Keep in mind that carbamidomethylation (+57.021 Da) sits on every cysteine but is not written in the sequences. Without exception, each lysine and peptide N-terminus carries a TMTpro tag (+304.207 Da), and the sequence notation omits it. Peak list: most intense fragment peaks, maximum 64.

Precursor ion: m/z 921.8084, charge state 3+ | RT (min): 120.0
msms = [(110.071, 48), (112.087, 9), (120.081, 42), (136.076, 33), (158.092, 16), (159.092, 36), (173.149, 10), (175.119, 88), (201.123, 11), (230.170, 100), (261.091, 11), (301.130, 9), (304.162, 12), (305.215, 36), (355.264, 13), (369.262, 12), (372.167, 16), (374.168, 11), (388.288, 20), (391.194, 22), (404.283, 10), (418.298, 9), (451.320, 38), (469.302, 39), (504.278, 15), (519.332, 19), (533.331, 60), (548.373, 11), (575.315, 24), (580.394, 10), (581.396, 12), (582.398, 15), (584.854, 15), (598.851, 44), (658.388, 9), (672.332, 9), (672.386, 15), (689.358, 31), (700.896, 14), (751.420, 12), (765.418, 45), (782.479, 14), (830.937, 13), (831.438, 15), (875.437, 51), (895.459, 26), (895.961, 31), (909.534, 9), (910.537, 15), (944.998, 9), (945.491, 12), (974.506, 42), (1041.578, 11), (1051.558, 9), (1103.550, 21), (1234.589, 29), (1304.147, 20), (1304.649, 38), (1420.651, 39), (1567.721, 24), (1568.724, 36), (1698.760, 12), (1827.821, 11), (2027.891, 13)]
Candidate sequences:
1) KAEQMFGEMEVWNAISER (99%)
Molecular formula: C109[13C]14H193N27[15N]4O36S2 | Precursor error: +0.6 ppm | Matched intensity: 65% | Backbone bonds with an ion: 16 of 17 | Protein's organism: Homo sapiens | Precursor neutral mass: 2762.403 Da
Identified fragments: y_1 = 175.119, b_4++ = 533.331, y_7 = 875.437, b_8++ = 765.418, b_5++ = 598.851, imm(F) = 120.081, y_8 = 974.506, b_3++ = 469.302, y_12 = 1420.651, imm(W) = 159.092, y_13 iso1 = 1568.724, tag ion = 305.215, b_10++ iso1 = 895.961, y_6 = 689.358, y_10 = 1234.589, b_10++ = 895.459, y_5 = 575.315, y_13 = 1567.721, y_3 = 391.194, y_9 = 1103.550, y_1-NH3 = 158.092, WNA internal = 372.167, y_4 = 504.278, b_9++ iso1 = 831.438, b_6++ = 672.386, b_7++ = 700.896, b_9++ = 830.937, y_14 = 1698.760, b_1++ = 369.262, y_2 = 304.162, b_11++ iso1 = 945.491, y_3-NH3 = 374.168, EM internal = 261.091, IS internal = 201.123, imm(R-NH3) = 112.087, b_11++ = 944.998, y_6-NH3 = 672.332, WN internal = 301.130

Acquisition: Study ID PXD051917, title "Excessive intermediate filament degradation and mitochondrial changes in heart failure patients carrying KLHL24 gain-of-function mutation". The sample derives from Homo sapiens. The peptides come from proteins digested with trypsin. Fragmentation was carried out by HCD, with Orbitrap Exploris 480 as the instrument.